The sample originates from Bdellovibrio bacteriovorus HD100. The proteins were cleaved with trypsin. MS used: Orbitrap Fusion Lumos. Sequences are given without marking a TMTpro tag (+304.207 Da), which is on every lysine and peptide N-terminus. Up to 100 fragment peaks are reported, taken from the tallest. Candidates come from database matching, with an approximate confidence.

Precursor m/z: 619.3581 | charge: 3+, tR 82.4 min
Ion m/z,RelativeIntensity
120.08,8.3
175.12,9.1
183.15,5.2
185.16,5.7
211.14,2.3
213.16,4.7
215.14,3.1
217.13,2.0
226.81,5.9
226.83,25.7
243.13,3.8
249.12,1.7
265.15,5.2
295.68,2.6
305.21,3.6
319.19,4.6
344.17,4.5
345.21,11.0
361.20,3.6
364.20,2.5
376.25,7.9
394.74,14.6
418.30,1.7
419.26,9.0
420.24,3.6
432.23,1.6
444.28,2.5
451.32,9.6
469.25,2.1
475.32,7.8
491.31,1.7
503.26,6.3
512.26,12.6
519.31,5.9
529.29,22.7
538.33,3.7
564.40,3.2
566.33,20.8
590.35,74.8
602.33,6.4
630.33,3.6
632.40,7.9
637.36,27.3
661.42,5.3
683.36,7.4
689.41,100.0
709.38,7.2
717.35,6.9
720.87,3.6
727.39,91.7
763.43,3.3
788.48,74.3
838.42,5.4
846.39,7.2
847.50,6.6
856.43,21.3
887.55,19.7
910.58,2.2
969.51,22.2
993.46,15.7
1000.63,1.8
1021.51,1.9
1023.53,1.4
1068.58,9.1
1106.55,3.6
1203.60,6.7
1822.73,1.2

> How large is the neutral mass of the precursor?
First m/z − 1.00728, then × 3: 1855.052 Da.

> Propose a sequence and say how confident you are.
AVDVVVLEPTPAWR
Match probability: 99%

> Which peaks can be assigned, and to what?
{"175.12": "y1", "185.16": "int. VL-CO", "213.16": "int. VL", "215.14": "int. LE-CO", "243.13": "int. LE", "265.15": "y4(2+)", "305.21": "cleaved tag", "344.17": "y2-NH3", "361.20": "y2", "364.20": "y6(2+)", "376.25": "b1", "475.32": "b2", "512.26": "y4-NH3", "529.29": "y4", "590.35": "b3", "630.33": "y5", "661.42": "a4", "689.41": "b4", "709.38": "y6-H2O", "727.39": "y6", "788.48": "b5", "838.42": "y7-H2O", "856.43": "y7", "887.55": "b6", "969.51": "y8", "1000.63": "b7", "1068.58": "y9"}

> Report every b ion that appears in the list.
b1, b2, b3, b4, b5, b6 and b7.

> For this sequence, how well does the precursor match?
theoretical_mz=619.3582; error=-0.2 ppm.

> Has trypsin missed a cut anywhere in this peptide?
No, none.